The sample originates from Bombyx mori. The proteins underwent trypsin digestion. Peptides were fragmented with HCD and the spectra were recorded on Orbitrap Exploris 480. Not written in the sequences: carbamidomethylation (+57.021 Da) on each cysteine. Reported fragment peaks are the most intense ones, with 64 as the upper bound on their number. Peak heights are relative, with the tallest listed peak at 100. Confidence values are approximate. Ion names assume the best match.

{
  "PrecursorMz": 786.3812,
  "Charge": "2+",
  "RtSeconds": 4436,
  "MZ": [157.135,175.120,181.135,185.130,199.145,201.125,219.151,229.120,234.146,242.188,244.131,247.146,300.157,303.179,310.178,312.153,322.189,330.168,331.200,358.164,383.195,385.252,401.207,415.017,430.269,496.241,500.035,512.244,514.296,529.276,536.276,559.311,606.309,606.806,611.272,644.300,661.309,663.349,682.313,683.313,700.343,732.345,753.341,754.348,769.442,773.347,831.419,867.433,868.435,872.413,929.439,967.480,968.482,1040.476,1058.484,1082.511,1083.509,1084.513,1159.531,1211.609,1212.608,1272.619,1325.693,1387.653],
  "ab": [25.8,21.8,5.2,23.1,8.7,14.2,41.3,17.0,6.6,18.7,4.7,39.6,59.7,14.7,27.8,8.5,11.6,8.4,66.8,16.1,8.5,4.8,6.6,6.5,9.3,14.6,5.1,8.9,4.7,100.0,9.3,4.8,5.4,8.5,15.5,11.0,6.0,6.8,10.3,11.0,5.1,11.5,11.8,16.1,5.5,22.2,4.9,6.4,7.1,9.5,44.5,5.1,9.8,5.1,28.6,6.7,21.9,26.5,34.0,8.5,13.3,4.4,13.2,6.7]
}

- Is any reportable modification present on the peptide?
  No, none.

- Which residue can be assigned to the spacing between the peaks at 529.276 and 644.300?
  For a gap of 115.024, the match is aspartate (D), with residue mass 115.027.

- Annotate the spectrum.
  175.12 y1 +R; 303.18 y2 +Q; 529.28 y4 +PE; 644.30 y5 +D; 773.35 y6 +E; 872.41 y7 +V; 929.44 y8 +G; 1058.48 y9 +E; 1159.53 y10 +T; 1272.62 y11 +L; 1387.65 y12 +D; 185.13 b2 +AL; 300.16 b3 +D; 514.30 b5 +LT; 512.24 y4-17; 1040.48 y9-18; 157.14 a2; 201.13 int(LD-28); 229.12 int(LD); 330.17 int(DLT); 401.21 int(LTEG)

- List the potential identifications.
  ALDLTEGVEDPEQR [good, 90%]

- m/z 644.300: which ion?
  m/z 644.300 corresponds to y5, i.e. the last 5 residues (DPEQR), charge 1+.

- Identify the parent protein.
  Nucleoporin Nup133/Nup155-like N-terminal domain-containing protein (A0A8R2R3M0), residues 980 to 993.